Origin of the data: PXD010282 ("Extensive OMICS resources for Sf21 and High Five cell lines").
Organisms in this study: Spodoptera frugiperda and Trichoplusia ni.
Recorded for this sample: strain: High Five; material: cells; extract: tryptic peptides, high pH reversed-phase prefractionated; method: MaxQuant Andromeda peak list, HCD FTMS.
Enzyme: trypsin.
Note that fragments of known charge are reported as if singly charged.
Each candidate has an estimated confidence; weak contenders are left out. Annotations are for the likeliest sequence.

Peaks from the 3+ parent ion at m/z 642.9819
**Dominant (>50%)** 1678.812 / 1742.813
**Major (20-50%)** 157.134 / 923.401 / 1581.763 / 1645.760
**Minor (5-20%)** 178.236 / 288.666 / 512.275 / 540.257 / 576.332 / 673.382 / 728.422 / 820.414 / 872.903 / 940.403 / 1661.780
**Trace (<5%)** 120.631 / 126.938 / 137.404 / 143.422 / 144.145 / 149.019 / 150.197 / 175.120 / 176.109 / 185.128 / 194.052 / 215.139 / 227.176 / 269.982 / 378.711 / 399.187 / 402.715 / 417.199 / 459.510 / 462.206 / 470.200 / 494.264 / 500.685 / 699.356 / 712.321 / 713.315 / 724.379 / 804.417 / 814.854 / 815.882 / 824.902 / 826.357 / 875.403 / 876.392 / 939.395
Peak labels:
175.120	y1 +R
540.257	y4 +MFS
712.321	y6 +GD
826.357	y7 +N
923.401	y8 +P
462.206	y8(2+)
1645.760	y14
1742.813	y15 +P
185.128	b2 +AL
1581.763	y14-CH4SO
814.854	y14-NH3(2+)
1678.812	y15-CH4SO
494.264	b9-NH3(2+)
157.134	a2
673.382	int PPRPQP
Peptide: ALPPRPQPM[Oxidation]PNGDMFSR
Certainty: 90%
Next best: none
Precursor mass error: -0.1 ppm
Cleavages seen: 7 of 16
Organism: Trichoplusia ni
Order not fixed by the main ion series: A1-L2, P4-M9, G12-D13, M14-S16